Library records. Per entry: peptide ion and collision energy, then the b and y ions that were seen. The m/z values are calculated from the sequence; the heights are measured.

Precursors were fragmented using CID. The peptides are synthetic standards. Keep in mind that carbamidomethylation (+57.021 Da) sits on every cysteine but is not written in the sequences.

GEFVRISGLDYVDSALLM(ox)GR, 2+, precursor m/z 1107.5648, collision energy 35
334.140; 1 (b3+)
379.176; 1 (y3+)
492.260; 2 (y4+)
537.783; 1 (b10++)
589.309; 6 (b5+)
605.344; 1 (y5+)
619.314; 1 (b11++)
628.303; 1 (y11++)
668.848; 1 (b12++)
676.381; 2 (y6+)
702.393; 1 (b6+)
713.356; 2 (y13++)
726.362; 1 (b13++)
763.413; 55 (y7+)
789.425; 3 (b7+)
805.396; 2 (b15++)
813.414; 2 (y15++)
846.447; 3 (b8+)
861.938; 2 (b16++)
878.440; 4 (y8+)
891.464; 3 (y16++)
918.481; 1 (b17++)
959.531; 5 (b9+)
977.508; 9 (y9+)
1020.509; 3 (b19++)
1074.558; 100 (b10+)
1079.054; 9 (y19++)
1140.572; 43 (y10+)
1237.621; 5 (b11+)
1255.599; 3 (y11+)
1336.690; 7 (b12+)
1368.683; 2 (y12+)
1425.704; 3 (y13+)
1451.717; 95 (b13+)
1512.736; 4 (y14+)
1538.749; 3 (b14+)
1609.786; 3 (b15+)
1625.820; 3 (y15+)
1722.870; 2 (b16+)
1835.954; 2 (b17+)
1880.990; 1 (y17+)
1982.989; 1 (b18+)

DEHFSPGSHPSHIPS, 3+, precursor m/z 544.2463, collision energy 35
203.103; 18 (y2+)
227.126; 1 (y4++)
245.077; 1 (b2+)
265.106; 1 (b4++)
308.622; 1 (b5++)
316.187; 2 (y3+)
319.169; 1 (y6++)
357.148; 1 (b6++)
382.136; 3 (b3+)
429.175; 3 (b8++)
431.214; 17 (y8++)
453.246; 2 (y4+)
497.704; 5 (b9++)
508.251; 6 (y10++)
529.204; 8 (b4+)
546.231; 1 (b10++)
551.767; 1 (y11++)
616.236; 3 (b5+)
625.302; 4 (y12++)
637.330; 3 (y6+)
658.276; 13 (b12++)
693.831; 2 (y13++)
713.289; 2 (b6+)
714.818; 100 (b13++)
758.352; 1 (y14++)
763.345; 3 (b14++)
770.310; 1 (b7+)
774.389; 1 (y7+)
857.342; 1 (b8+)
861.421; 1 (y8+)
918.443; 1 (y9+)
994.401; 1 (b9+)
1015.496; 1 (y10+)
1091.454; 1 (b10+)
1178.486; 1 (b11+)
1249.596; 1 (y12+)
1315.545; 1 (b12+)
1525.682; 1 (b14+)

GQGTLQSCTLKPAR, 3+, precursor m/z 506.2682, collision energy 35
172.108; 1 (y3++)
175.119; 1 (y1+)
186.087; 7 (b2+)
236.156; 1 (y4++)
243.109; 1 (b3+)
246.156; 1 (y2+)
343.209; 1 (y3+)
343.221; 1 (y6++)
344.156; 2 (b4+)
423.237; 2 (y7++)
457.241; 2 (b5+)
471.304; 1 (y4+)
530.782; 10 (y9++)
584.388; 1 (y5+)
585.299; 1 (b6+)
587.324; 11 (y10++)
587.798; 9 (b11++)
636.324; 1 (b12++)
637.848; 6 (y11++)
666.359; 100 (y12++)
671.843; 1 (b13++)
672.331; 1 (b7+)
685.436; 1 (y6+)
730.388; 1 (y13++)
832.362; 1 (b8+)
845.466; 1 (y7+)
932.498; 1 (y8+)
933.409; 1 (b9+)
1046.494; 1 (b10+)
1060.557; 1 (y9+)
1173.641; 1 (y10+)
1174.589; 1 (b11+)

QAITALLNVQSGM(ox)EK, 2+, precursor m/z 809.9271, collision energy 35
276.155; 3 (y2+)
313.187; 8 (b3+)
414.235; 5 (b4+)
423.191; 4 (y3+)
480.212; 12 (y4+)
485.272; 7 (b5+)
511.253; 2 (y9++)
567.244; 48 (y5+)
598.356; 12 (b6+)
603.313; 2 (y11++)
653.837; 5 (y12++)
695.303; 51 (y6+)
710.379; 9 (y13++)
711.440; 21 (b7+)
745.898; 29 (y14++)
794.371; 28 (y7+)
825.483; 6 (b8+)
908.414; 100 (y8+)
924.551; 23 (b9+)
1021.498; 69 (y9+)
1052.610; 27 (b10+)
1134.582; 37 (y10+)
1139.642; 10 (b11+)
1196.663; 4 (b12+)
1205.620; 17 (y11+)
1306.667; 27 (y12+)
1343.699; 7 (b13+)
1419.751; 5 (y13+)
1472.741; 9 (b14+)
1490.788; 1 (y14+)

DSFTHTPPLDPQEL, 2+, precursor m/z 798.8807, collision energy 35
261.145; 1 (y2+)
350.135; 1 (b3+)
389.203; 1 (y3+)
442.201; 1 (b8++)
451.182; 1 (b4+)
486.256; 49 (y4+)
556.256; 1 (b10++)
588.241; 3 (b5+)
601.283; 16 (y5+)
604.783; 1 (b11++)
624.317; 2 (y11++)
668.812; 18 (b12++)
689.289; 20 (b6+)
697.851; 8 (y12++)
714.367; 2 (y6+)
733.333; 100 (b13++)
741.367; 6 (y13++)
786.342; 3 (b7+)
811.420; 5 (y7+)
883.394; 1 (b8+)
908.472; 16 (y8+)
996.479; 28 (b9+)
1009.520; 4 (y9+)
1111.505; 92 (b10+)
1146.579; 2 (y10+)
1208.558; 2 (b11+)
1247.627; 1 (y11+)
1336.617; 9 (b12+)
1394.695; 1 (y12+)
1465.659; 1 (b13+)

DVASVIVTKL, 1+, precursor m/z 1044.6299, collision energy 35
361.245; 5 (y3+)
460.313; 25 (y4+)
472.240; 23 (b5+)
573.397; 27 (y5+)
585.324; 76 (b6+)
672.465; 22 (y6+)
684.393; 41 (b7+)
759.497; 9 (y7+)
785.440; 46 (b8+)
830.535; 12 (y8+)
913.535; 100 (b9+)
929.603; 9 (y9+)

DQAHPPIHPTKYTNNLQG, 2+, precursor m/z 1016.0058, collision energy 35
315.130; 2 (b3+)
317.182; 1 (y3+)
431.225; 1 (y4+)
452.189; 39 (b4+)
497.249; 1 (b9++)
545.268; 2 (y5+)
547.773; 1 (b10++)
549.242; 4 (b5+)
568.291; 1 (y10++)
646.294; 5 (b6+)
646.315; 5 (y6+)
693.352; 2 (b12++)
693.362; 2 (y12++)
741.889; 2 (y13++)
743.875; 1 (b13++)
759.378; 21 (b7+)
790.415; 56 (y14++)
800.897; 9 (b14++)
809.379; 7 (y7+)
857.918; 25 (b15++)
858.944; 21 (y15++)
894.463; 11 (y16++)
896.437; 72 (b8+)
914.460; 77 (b16++)
937.474; 8 (y8+)
958.492; 42 (y17++)
978.490; 100 (b17++)
993.490; 8 (b9+)
1038.521; 3 (y9+)
1094.538; 4 (b10+)
1135.574; 48 (y10+)
1222.633; 17 (b11+)
1272.633; 17 (y11+)
1385.696; 3 (b12+)
1385.717; 3 (y12+)
1482.770; 11 (y13+)
1486.744; 6 (b13+)
1579.823; 88 (y14+)
1600.787; 4 (b14+)
1714.830; 1 (b15+)
1716.882; 1 (y15+)
1827.914; 1 (b16+)

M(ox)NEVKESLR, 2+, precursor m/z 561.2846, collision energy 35
175.119; 9 (y1+)
262.086; 31 (b2+)
288.203; 8 (y2+)
316.690; 1 (y5++)
366.224; 3 (y6++)
374.171; 5 (b6++)
375.235; 53 (y3+)
391.128; 51 (b3+)
430.745; 6 (y7++)
474.229; 1 (b8++)
487.767; 11 (y8++)
490.197; 25 (b4+)
504.278; 81 (y4+)
618.292; 2 (b5+)
632.373; 100 (y5+)
731.441; 88 (y6+)
747.334; 19 (b6+)
834.366; 3 (b7+)
860.484; 35 (y7+)
947.450; 7 (b8+)
974.527; 7 (y8+)

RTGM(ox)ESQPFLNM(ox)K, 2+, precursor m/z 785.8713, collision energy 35
258.156; 3 (b2+)
294.148; 11 (y2+)
315.178; 3 (b3+)
339.647; 1 (b6++)
383.202; 2 (y6++)
403.677; 1 (b7++)
408.191; 22 (y3+)
447.231; 1 (y7++)
452.203; 5 (b8++)
462.213; 4 (b4+)
490.747; 3 (y8++)
521.275; 17 (y4+)
555.268; 3 (y9++)
582.279; 11 (b10++)
591.255; 19 (b5+)
639.301; 6 (b11++)
657.297; 17 (y11++)
668.344; 6 (y5+)
678.288; 13 (b6+)
707.821; 3 (y12++)
712.818; 42 (b12++)
765.396; 96 (y6+)
806.346; 100 (b7+)
893.455; 2 (y7+)
903.399; 3 (b8+)
980.487; 12 (y8+)
1050.467; 32 (b9+)
1109.530; 4 (y9+)
1163.551; 60 (b10+)
1256.565; 1 (y10+)
1277.594; 18 (b11+)
1313.586; 3 (y11+)
1414.634; 2 (y12+)
1424.630; 5 (b12+)

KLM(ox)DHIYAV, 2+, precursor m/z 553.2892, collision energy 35
189.123; 3 (y2+)
242.186; 1 (b2+)
321.157; 1 (b5++)
352.187; 6 (y3+)
359.182; 1 (y6++)
377.699; 9 (b6++)
389.222; 1 (b3+)
432.700; 1 (y7++)
459.231; 48 (b7++)
465.271; 1 (y4+)
489.242; 1 (y8++)
494.750; 100 (b8++)
504.249; 9 (b4+)
602.330; 2 (y5+)
641.308; 9 (b5+)
717.357; 1 (y6+)
754.392; 26 (b6+)
864.392; 1 (y7+)
917.455; 9 (b7+)
977.476; 2 (y8+)
988.492; 1 (b8+)